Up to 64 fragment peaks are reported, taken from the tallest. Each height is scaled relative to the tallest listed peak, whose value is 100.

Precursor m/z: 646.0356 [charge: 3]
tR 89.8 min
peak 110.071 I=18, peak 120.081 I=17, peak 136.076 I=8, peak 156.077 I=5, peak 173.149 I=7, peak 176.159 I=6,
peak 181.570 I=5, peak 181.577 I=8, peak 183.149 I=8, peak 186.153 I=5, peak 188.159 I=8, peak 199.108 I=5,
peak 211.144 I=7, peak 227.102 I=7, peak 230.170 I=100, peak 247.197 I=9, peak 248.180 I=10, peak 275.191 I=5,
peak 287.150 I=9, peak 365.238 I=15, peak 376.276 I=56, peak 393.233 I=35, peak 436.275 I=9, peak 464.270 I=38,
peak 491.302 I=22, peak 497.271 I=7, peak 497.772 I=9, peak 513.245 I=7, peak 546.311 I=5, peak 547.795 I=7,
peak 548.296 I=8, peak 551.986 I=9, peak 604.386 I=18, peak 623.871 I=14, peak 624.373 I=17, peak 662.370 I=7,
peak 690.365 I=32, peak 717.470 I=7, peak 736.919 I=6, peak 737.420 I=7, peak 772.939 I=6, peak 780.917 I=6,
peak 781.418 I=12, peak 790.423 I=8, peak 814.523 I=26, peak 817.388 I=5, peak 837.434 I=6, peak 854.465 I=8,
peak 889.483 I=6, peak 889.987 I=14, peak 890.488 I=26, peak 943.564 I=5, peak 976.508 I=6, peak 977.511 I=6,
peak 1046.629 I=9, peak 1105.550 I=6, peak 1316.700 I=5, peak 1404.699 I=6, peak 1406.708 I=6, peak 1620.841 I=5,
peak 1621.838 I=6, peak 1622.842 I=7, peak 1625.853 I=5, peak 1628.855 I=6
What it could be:
#1 [TMT6plex]-YAPEFREPLIDK[TMT6plex] | almost certain, 99%
PTMs: a TMT 6/10/11-plex tag on the N-terminus and a TMT 6/10/11-plex tag on K12
Formula: C85[13C]8H144N18[15N]2O24
Bonds covered: 10 of 11
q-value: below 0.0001
Species: Mus musculus
Precursor neutral mass: 1935.085 Da
Order not shown by the fragments: P3-E4
Fragment annotation:
* 120.081 = immonium F
* 136.076 = immonium Y
* 183.149 = internal PL-CO
* 199.108 = internal PE-CO
* 211.144 = internal PL
* 227.102 = internal PE
* 230.170 = tag ion
* 365.238 = a1
* 376.276 = y1
* 393.233 = b1
* 436.275 = a2
* 464.270 = b2
* 491.302 = y2
* 497.271 = b6^2
* 604.386 = y3
* 623.871 = y8^2
* 624.373 = y8^2 isotope
* 662.370 = a4
* 690.365 = b4
* 717.470 = y4
* 736.919 = y10^2
* 737.420 = y10^2 isotope
* 780.917 = b11^2
* 781.418 = b11^2 isotope
* 814.523 = y5
* 837.434 = b5
* 943.564 = y6
* 976.508 = b6-NH3
* 977.511 = b6-NH3 isotope
* 1105.550 = b7-NH3

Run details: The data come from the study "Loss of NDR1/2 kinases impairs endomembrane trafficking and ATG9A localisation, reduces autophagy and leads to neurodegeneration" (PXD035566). Organism of origin: Mus musculus. Proteins were subjected to digestion with trypsin. Fragmentation was carried out by HCD, with Orbitrap Eclipse as the instrument.